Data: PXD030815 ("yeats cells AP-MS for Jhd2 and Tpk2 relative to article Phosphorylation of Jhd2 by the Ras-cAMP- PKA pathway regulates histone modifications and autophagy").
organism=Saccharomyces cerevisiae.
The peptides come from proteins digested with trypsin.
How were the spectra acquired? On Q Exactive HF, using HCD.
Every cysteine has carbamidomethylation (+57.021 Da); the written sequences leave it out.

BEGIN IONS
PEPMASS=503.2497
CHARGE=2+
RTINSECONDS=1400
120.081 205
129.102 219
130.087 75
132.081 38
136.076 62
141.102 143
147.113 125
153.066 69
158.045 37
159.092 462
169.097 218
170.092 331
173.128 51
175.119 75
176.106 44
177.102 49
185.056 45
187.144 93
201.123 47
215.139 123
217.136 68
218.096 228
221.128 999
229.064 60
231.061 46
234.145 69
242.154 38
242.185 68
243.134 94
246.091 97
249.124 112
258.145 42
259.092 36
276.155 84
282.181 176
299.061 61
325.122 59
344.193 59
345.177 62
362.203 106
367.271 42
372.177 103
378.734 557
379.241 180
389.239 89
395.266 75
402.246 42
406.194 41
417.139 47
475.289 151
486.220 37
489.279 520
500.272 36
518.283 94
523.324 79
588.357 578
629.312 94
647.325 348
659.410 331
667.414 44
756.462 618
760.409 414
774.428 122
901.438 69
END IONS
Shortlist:
* NMIEELEK | 99%
Formula: C42H72N10O16S
Theoretical neutral mass: 1004.4848 Da
Error: -0.0 ppm
Intensity explained: 20%
Cleavages seen: 6 of 7
Organism: Saccharomyces cerevisiae
Residues the ladder does not order: N1-M2
Peak assignments: 147.113 is y1 | 276.155 is y2 | 389.239 is y3 | 518.283 is y4 | 647.325 is y5 | 760.409 is y6 | 246.091 is b2 | 129.102 is y1-H2O | 130.087 is y1-NH3 | 258.145 is y2-H2O | 500.272 is y4-H2O | 629.312 is y5-H2O | 229.064 is b2-NH3 | 218.096 is a2